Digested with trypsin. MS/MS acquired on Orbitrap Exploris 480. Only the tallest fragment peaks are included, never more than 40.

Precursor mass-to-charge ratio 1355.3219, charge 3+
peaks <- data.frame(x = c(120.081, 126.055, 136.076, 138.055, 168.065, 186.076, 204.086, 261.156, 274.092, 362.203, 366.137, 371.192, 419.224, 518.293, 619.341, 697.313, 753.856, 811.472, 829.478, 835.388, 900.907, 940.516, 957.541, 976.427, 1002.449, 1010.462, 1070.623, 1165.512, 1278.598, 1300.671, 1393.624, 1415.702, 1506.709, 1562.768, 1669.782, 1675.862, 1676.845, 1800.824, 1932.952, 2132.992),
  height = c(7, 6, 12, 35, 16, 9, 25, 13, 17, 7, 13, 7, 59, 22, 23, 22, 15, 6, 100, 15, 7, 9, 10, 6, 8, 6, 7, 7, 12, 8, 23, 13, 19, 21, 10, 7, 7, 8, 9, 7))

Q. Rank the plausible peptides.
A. TETQEREQYLDIYMFAIGAEIFDDDLQPLTVGTGGK - 99%

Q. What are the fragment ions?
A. y3 261.156, y4 362.203, y5 419.224, y6 518.293, y7 619.341, y9 829.478, y10 957.541, y11 1070.623, y13 1300.671, y14 1415.702, y15 1562.768, y16 1675.862, y19 1932.952, b8 1002.449, b9 1165.512, b10 1278.598, b11 1393.624, b11^2 697.313, b12 1506.709, b12^2 753.856, b13 1669.782, b13^2 835.388, b14 1800.824, b14^2 900.907, y9-18 811.472, y10-17 940.516, IGAE internal 371.192, imm. F 120.081, imm. Y 136.076